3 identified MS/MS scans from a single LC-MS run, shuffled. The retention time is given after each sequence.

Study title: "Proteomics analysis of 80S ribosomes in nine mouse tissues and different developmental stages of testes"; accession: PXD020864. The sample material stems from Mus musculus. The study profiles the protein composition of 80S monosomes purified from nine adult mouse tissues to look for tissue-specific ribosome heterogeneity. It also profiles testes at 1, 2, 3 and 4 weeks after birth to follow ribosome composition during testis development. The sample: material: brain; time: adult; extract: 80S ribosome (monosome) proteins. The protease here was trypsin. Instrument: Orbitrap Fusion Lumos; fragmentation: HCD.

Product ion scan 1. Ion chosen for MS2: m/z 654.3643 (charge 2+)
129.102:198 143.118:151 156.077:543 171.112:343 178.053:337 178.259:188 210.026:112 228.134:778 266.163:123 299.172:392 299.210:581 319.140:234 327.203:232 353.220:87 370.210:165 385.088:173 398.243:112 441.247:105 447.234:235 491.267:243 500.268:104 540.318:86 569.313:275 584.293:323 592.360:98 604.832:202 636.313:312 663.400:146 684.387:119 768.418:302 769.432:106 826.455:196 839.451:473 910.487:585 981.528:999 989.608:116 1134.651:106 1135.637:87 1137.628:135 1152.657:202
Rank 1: VAGVAAALAHKYH (99%)
Ion assignments:
143.118	a2
156.077	y1
171.112	b2
228.134	b3
266.163	internal HK
299.172	internal AGVA
299.210	a4
319.140	y2
327.203	b4
398.243	b5
447.234	y3
491.267	y9^2
540.318	b7
569.313	y11^2
584.293	y4
604.832	y12^2
768.418	y6
839.451	y7
910.487	y8
981.528	y9
1134.651	b12-18
1135.637	b12-17
1137.628	y11
1152.657	b12
RT (min): 36.5

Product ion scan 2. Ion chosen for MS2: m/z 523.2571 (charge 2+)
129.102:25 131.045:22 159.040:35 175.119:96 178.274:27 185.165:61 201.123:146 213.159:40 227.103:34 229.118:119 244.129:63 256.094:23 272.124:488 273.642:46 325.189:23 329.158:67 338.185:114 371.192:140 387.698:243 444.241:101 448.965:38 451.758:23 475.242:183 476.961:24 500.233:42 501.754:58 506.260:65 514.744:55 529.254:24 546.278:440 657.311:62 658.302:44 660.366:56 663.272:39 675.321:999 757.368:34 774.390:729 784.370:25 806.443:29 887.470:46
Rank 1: (+43.01)-DIVEAHYR (85%); something unlisted (15%)
Ion assignments:
131.045	a1
159.040	b1
175.119	y1
185.165	internal IV-28
201.123	internal VE-28
213.159	internal IV
229.118	internal VE
244.129	a2
272.124	b2
273.642	y4^2
329.158	y5-18^2
338.185	y2
371.192	b3
387.698	y6^2
444.241	y7^2
475.242	y3
500.233	b4
514.744	prec-17^2
529.254	y4-17
546.278	y4
657.311	y5-18
675.321	y5
757.368	y6-17
774.390	y6
887.470	y7
RT (min): 36.0

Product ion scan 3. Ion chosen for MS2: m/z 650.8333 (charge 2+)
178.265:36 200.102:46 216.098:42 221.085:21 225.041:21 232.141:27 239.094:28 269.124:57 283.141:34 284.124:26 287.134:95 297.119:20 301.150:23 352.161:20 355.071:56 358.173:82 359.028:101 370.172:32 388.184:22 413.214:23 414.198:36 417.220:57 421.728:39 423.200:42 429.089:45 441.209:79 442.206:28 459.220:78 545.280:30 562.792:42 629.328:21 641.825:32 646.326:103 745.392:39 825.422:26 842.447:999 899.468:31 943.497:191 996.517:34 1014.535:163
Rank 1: ASQATPVTQGQGR (99%)
Ion assignments:
200.102	internal QA
216.098	internal SQ
232.141	y2
269.124	b3-18
283.141	internal QAT-18
287.134	b3
301.150	internal QAT
358.173	b4
388.184	internal SQAT
413.214	y8-17^2
417.220	y4
421.728	y8^2
441.209	b5-18
459.220	b5
545.280	y5
562.792	y11-18^2
641.825	prec-18^2
646.326	y6
745.392	y7
825.422	y8-17
842.447	y8
943.497	y9
996.517	y10-18
1014.535	y10
RT (min): 10.8